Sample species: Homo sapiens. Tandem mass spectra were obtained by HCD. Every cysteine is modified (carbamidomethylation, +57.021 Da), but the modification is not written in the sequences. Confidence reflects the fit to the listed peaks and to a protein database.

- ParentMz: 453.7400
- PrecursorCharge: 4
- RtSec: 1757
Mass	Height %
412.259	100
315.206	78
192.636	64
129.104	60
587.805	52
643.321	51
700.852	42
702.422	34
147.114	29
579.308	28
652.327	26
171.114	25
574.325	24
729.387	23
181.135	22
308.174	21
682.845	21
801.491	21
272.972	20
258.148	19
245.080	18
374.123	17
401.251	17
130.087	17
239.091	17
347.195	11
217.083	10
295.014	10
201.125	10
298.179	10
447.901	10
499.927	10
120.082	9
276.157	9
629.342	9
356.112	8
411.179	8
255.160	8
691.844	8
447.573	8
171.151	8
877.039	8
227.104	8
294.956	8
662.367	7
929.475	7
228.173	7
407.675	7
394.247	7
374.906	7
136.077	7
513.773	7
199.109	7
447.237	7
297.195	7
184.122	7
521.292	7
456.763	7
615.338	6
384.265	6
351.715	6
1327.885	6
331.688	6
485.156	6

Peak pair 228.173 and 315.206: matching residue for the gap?
The peaks are 87.033 apart, matching serine (S) with residue mass 87.032.

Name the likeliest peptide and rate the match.
KVSPPEDEEVKNLAEK
Match probability: 90%

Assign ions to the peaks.
129.10  y1-H2O
130.09  y1-NH3
147.11  y1
199.11  internal PE-CO
217.08  internal ED-CO
227.10  internal PE
228.17  b2
245.08  internal ED
255.16  b5²⁺
258.15  y2-H2O
276.16  y2
297.20  b3-H2O
298.18  b3-NH3
315.21  b3
347.20  y3
351.72  y6²⁺
356.11  internal EDE-H2O
374.12  internal EDE
384.27  a4
394.25  b4-H2O
401.25  y7²⁺
412.26  b4
456.76  y8-H2O²⁺
499.93  y13³⁺
521.29  y9-H2O²⁺
574.33  y5
587.81  y10²⁺
643.32  y11-H2O²⁺
652.33  y11²⁺
691.84  y12-H2O²⁺
700.85  y12²⁺
702.42  y6
801.49  y7

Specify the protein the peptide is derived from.
SURP and G-patch domain-containing protein 1 (SUGP1, Q8IWZ8), residues 254 to 269.

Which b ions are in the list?
b2, b3, b4 and b5.

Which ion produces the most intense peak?
That peak, m/z 412.259, is b4: the first 4 residues (KVSP), charge 1+.